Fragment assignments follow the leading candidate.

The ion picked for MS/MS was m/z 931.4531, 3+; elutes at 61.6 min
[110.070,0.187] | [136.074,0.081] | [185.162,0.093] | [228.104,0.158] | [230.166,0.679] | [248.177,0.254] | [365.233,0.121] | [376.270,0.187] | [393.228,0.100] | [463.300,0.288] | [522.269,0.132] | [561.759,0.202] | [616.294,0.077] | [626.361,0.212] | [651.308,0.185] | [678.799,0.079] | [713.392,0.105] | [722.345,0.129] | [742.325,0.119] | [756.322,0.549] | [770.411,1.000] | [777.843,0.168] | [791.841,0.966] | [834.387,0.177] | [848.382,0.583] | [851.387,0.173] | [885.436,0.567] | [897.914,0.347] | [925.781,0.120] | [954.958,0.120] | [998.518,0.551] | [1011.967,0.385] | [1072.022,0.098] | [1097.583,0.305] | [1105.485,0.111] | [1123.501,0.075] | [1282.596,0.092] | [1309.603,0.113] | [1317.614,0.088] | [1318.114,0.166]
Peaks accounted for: 376.270 [y(1)] | 463.300 [y(2)] | 626.361 [y(3)] | 713.392 [y(4)] | 770.411 [y(5)] | 885.436 [y(6)] | 998.518 [y(7)] | 1097.583 [y(8)] | 393.228 [b(1)] | 522.269 [b(2)] | 651.308 [b(3)] | 722.345 [b(4)] | 851.387 [b(5)] | 561.759 [b(7)^2+] | 756.322 [b(10)^2+] | 791.841 [b(11)^2+] | 848.382 [b(12)^2+] | 897.914 [b(13)^2+] | 1011.967 [b(15)^2+] | 1105.485 [b(7)-17] | 365.233 [a(1)] | 925.781 [parent-17^3+] | 136.074 [immonium Y] | 230.166 [intact tag]
Proposed sequence: [TMT6plex]-YEEAERDC[Carbamidomethyl]TQAIVLDGSYSK[TMT6plex], probability 0.99
Formula: C114[13C]8H192N28[15N]2O42S | Theoretical neutral mass: 2791.3740 Da | Mass error: -13.1 ppm | Matched intensity: 80% | Bond coverage: 16 of 19 | Neutral mass: 2791.337 Da

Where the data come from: The origin of the sample is Mus musculus. Sample conditions: run type: fraction series; material: striatum; mixed conditions: vehicle + L-dopa and sitagliptin + L-dopa; fraction: fraction 07. The protein sample was treated with trypsin for digestion. Measured on Orbitrap Exploris 240 (HCD).